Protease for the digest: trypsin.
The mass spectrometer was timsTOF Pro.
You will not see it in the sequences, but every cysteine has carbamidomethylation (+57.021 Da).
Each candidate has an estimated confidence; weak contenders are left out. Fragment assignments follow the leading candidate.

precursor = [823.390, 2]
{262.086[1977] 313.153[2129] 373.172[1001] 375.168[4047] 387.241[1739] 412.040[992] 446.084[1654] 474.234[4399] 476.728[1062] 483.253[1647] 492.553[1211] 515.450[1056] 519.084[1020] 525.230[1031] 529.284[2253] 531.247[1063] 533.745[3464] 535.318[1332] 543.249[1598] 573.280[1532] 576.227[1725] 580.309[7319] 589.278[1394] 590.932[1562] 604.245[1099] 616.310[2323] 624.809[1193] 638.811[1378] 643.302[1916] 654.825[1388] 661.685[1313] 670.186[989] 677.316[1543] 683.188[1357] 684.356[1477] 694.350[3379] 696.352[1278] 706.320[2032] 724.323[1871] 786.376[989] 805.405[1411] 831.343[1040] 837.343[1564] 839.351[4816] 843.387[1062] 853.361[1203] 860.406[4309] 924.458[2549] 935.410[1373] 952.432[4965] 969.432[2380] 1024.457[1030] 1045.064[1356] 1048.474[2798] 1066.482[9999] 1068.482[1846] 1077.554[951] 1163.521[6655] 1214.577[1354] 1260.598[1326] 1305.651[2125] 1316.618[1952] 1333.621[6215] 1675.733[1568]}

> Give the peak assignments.
y(2) +FF at 313.153, y(4) +LG at 483.253, y(5) +P at 580.309, y(6) +N at 694.350, b(2) +NM[Oxidation] at 262.086, b(3) +L at 375.168, b(4) +V at 474.234, b(6) +SY at 724.323, b(7) +D at 839.351, b(8) +I at 952.432, b(9) +N at 1066.482, b(10) +P at 1163.521, b(12) +LG at 1333.621, y(6)-NH3 at 677.316, y(9)-NH3 at 1068.482, b(5)-H2O at 543.249, b(6)-H2O at 706.320, b(8)-NH3 at 935.410, b(9)-H2O at 1048.474, b(12)-NH3 at 1316.618

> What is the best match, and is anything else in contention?
NM[Oxidation]LVSYDINPLGFF (prob. 0.99)

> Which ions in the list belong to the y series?
y2, y4, y5 and y6.

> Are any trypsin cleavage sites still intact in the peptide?
No, none.

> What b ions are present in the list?
b2, b3, b4, b6, b7, b8, b9, b10 and b12.

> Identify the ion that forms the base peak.
That peak, m/z 1066.482, is b(9): the first 9 residues (NMLVSYDIN), charge 1+.